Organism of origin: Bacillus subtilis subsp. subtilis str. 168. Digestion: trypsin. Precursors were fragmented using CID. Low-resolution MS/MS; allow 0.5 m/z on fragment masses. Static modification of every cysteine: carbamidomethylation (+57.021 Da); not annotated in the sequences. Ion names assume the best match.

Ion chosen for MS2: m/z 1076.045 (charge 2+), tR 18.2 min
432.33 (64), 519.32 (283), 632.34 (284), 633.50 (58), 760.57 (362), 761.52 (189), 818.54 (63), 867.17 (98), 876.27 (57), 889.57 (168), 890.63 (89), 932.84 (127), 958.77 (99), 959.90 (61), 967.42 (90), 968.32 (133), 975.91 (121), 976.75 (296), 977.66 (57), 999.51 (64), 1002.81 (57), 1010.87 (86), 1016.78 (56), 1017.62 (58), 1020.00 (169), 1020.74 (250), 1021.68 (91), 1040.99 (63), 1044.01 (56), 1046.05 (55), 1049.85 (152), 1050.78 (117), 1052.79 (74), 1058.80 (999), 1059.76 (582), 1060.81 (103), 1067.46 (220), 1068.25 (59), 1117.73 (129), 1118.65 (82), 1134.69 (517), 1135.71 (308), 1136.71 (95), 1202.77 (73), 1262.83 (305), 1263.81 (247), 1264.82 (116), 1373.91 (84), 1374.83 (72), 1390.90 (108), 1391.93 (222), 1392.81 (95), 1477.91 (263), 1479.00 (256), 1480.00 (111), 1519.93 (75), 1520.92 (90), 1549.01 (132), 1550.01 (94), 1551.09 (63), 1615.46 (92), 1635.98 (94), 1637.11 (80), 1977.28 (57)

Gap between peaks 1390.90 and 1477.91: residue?
A difference of 87.01 is observed; it matches serine (S), residue mass 87.03.

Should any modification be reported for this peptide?
Negative.

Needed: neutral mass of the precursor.
M = (m/z − 1.00728) × 2 = 2150.075 Da.

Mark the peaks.
y(4) at 432.33, y(5) +S at 519.32, y(7) +KL at 760.57, y(9) +ME at 1020.74, y(10) +N at 1134.69, y(11) +K at 1262.83, y(12) +Q at 1390.90, y(13) +S at 1477.91, y(14) +A at 1549.01, y(15) +S at 1635.98, y(15) 2+ at 818.54, y(19) 2+ at 1020.00, b(10) at 1017.62, b(13) +NME at 1391.93, b(14) +K at 1519.93, b(19) at 1977.28, y(9)-H2O at 1002.81, y(10)-NH3 at 1117.73, y(19)-H2O 2+ at 1010.87, b(10)-H2O at 999.51, y(6) or y(11) 2+ at 632.34, b(9) or y(8) at 889.57, y(17) 2+ or b(18) 2+ at 932.84, y(12)-NH3 or b(13)-H2O at 1373.91, precursor-H2O 2+ at 1067.46, y(9) iso1 at 1021.68, y(10)-NH3 iso1 at 1118.65, y(10) iso1 at 1135.71, y(11) iso1 at 1263.81, b(13) iso1 at 1392.81, y(13) iso1 at 1479.00, y(14) iso1 at 1550.01, y(15) iso1 at 1637.11

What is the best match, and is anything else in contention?
LSSNNSASQKNMEKLSSGLR (0.99)

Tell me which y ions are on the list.
y4, y5, y7, y9, y10, y11, y12, y13, y14, y15 and y19.

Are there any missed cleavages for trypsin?
Missed after K10 and K14; count 2.